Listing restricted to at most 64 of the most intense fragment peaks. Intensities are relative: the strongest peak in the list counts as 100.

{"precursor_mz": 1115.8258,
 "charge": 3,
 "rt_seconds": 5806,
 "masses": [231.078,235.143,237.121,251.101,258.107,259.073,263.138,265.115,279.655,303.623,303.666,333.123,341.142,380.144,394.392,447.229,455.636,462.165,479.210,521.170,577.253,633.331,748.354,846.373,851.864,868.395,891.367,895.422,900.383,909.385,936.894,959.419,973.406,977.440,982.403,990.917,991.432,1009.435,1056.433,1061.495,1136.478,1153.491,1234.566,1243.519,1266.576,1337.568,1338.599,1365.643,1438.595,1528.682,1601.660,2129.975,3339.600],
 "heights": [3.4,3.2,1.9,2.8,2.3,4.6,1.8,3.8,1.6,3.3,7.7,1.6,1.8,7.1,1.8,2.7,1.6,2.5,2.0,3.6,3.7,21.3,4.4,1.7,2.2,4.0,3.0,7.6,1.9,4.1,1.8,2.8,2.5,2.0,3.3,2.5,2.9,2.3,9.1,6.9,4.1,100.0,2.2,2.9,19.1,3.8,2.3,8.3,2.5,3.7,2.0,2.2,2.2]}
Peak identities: -
Peptide candidates: none found
Precursor neutral mass: 3344.456 Da

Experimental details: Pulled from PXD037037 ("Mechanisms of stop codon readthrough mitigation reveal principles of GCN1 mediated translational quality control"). Species in the dataset: Caenorhabditis elegans and Homo sapiens. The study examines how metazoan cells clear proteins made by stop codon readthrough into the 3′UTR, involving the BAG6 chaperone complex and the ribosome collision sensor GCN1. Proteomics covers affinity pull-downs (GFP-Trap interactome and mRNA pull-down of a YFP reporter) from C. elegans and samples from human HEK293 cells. Proteins were subjected to digestion with trypsin. Data were collected with HCD fragmentation on Q Exactive HF.